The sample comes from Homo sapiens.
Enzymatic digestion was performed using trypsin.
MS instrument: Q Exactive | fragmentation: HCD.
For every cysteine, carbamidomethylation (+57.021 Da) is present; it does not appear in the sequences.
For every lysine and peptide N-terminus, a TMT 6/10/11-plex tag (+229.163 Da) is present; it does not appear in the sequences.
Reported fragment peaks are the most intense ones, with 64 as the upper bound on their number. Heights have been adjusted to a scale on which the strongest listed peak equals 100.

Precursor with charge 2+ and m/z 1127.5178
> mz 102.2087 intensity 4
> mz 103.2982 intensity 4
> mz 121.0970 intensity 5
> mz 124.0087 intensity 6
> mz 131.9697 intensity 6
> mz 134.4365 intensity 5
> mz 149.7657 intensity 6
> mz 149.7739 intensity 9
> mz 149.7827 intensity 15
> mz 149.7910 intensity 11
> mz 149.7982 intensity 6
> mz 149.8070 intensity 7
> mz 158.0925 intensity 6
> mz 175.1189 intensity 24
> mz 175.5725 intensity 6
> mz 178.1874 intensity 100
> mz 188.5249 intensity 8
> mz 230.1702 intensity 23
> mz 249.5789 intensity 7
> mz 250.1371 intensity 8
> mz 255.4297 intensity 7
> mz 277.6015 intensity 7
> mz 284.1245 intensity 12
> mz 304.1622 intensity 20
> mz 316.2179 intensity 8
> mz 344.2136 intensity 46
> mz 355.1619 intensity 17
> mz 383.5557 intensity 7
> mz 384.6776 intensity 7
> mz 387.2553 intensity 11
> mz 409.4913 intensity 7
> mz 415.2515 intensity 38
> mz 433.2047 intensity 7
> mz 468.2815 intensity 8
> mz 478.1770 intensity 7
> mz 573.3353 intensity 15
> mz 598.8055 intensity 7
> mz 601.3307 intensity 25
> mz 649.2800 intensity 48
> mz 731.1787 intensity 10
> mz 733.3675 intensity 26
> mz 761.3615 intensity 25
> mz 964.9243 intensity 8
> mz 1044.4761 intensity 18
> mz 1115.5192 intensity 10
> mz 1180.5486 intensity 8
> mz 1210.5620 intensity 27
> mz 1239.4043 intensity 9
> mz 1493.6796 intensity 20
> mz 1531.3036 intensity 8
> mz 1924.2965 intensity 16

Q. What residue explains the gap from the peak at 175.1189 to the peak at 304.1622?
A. That is a gap of 129.0433, so it matches glutamate (E) (residue mass 129.0426).

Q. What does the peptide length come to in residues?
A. The peptide is 17 residues long.

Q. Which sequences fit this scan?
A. NAWCPADAVYLDSEEER
Estimated confidence: near certain, 99%
Alternative assignments: nothing close

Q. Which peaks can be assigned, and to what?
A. y1-NH3 (158.09) | y1 (175.12) | cleaved tag (230.17) | internal-PAD (284.12) | y2 (304.16) | a1 (316.22) | b1 (344.21) | internal-PADA (355.16) | a2 (387.26) | b2 (415.25) | y3 (433.20) | a3 (573.34) | b3 (601.33) | y5 (649.28) | a4 (733.37) | b4 (761.36) | b7 (1044.48) | b8 (1115.52) | y10 (1210.56) | y13 (1493.68)

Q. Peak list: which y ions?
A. y1, y2, y3, y5, y10 and y13.

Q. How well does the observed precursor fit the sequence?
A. Calculated m/z: 1127.5178; error: 0.0 ppm.

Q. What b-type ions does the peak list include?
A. b1, b2, b3, b4, b7 and b8.